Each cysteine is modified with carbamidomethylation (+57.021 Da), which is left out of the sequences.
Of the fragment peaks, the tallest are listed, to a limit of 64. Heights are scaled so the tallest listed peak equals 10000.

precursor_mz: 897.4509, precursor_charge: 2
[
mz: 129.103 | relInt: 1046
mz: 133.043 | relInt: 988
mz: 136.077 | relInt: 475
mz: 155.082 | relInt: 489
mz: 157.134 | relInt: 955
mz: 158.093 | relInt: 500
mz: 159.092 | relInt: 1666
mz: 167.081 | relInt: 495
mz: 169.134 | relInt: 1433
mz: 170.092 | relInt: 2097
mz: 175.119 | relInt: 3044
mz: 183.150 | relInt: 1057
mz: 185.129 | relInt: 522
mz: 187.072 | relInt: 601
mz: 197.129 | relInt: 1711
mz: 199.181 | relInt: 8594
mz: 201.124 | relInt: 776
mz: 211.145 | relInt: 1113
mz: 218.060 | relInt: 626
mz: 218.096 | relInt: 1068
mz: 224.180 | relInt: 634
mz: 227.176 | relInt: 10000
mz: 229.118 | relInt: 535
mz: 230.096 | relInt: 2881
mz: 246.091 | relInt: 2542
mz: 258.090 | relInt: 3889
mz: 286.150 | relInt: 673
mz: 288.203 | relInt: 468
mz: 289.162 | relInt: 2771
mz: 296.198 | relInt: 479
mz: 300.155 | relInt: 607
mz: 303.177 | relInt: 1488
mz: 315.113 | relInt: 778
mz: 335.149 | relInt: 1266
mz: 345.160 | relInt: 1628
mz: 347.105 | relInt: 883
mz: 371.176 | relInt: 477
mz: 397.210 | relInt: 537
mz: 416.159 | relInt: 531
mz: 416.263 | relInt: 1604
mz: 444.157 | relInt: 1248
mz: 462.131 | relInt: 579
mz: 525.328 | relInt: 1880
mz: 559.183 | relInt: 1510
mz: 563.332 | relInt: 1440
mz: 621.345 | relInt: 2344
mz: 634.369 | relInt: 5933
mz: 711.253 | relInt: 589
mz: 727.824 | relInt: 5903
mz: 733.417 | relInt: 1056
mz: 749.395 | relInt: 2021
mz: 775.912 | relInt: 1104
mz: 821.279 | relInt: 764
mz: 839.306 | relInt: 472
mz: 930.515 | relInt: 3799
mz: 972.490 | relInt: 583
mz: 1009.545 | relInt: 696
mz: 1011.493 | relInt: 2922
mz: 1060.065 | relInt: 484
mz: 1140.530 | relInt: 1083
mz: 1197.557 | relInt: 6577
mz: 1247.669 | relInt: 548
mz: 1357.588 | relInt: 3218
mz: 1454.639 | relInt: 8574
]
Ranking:
1. LLLPCGEDFDAFLQR: high
PTMs: only the fixed ones | Chemical formula: C81H124N20O24S | Monoisotopic mass: 1792.8818 Da | Mass error: +3.0 ppm | Cleavages seen: 12 of 14 | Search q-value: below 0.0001 | Neutral mass: 1792.887 Da
Fragment assignments:
133.043 → imm C(cam)
158.093 → y1-NH3
175.119 → y1
183.150 → internal LP-CO
187.072 → internal GE
199.181 → a2
211.145 → internal LP
218.060 → internal CG
227.176 → b2
230.096 → internal PC-CO
258.090 → internal PC
286.150 → y2-NH3
303.177 → y2
315.113 → internal PCG
347.105 → internal CGE
371.176 → internal LPC
416.263 → y3
444.157 → internal PCGE
462.131 → internal CGED
559.183 → internal PCGED
563.332 → y4
634.369 → y5
727.824 → y12(2+)
749.395 → y6
1011.493 → y8
1140.530 → y9
1197.557 → y10
1357.588 → y11
1454.639 → y12

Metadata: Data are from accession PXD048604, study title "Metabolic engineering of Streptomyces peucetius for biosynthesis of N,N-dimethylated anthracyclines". The material is from Streptomyces peucetius subsp. caesius. Digest: trypsin. Fragmentation: HCD; instrument: Q Exactive HF.